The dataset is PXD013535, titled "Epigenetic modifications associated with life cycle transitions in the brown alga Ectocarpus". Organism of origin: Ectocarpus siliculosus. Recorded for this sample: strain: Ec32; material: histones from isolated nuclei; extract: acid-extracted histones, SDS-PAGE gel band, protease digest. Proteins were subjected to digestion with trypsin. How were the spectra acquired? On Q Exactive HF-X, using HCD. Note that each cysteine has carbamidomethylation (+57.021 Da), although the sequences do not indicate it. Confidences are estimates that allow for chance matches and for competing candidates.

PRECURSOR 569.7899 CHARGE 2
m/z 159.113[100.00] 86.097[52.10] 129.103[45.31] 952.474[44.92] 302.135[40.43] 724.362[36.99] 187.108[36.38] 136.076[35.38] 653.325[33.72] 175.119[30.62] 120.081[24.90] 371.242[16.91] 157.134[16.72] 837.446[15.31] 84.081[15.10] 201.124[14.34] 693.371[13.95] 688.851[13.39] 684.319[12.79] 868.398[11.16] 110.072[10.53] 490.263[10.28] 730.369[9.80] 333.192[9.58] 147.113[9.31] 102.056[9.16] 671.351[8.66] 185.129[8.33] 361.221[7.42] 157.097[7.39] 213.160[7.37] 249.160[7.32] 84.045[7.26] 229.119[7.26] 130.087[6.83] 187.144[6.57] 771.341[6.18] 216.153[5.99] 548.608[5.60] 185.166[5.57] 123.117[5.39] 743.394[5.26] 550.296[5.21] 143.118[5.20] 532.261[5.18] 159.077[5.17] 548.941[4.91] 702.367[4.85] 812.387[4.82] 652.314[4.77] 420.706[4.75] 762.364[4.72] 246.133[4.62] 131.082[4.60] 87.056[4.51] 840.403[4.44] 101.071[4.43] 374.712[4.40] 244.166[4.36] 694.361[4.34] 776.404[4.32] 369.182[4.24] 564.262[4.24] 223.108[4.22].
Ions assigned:
y1: 175.119
y3: 361.221
y4: 490.263
y5: 653.325
y6: 724.362
y7: 837.446
y8: 952.474
b2: 187.108
b3: 302.135
a2: 159.113
int LA-CO: 157.134
int LA: 185.129
int DL-CO: 201.124
int DL: 229.119
E-H2O immonium: 84.045
L/I immonium: 86.097
E immonium: 102.056
Y immonium: 136.076
Best candidate: SVDLAYESVR, probability 99%
Molecular formula: C49H79N13O18
Theoretical neutral mass: 1137.5666 Da
Explained intensity: 58%
Cleavages seen: 7 of 9
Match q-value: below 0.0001
From protein: SAM domain-containing protein (Esi_0002_0262, D7FQB1)
Location: 187-196
Species: Ectocarpus siliculosus
Observed mass: 1137.565 Da
Residues the ladder does not order: S1-V2, S8-V9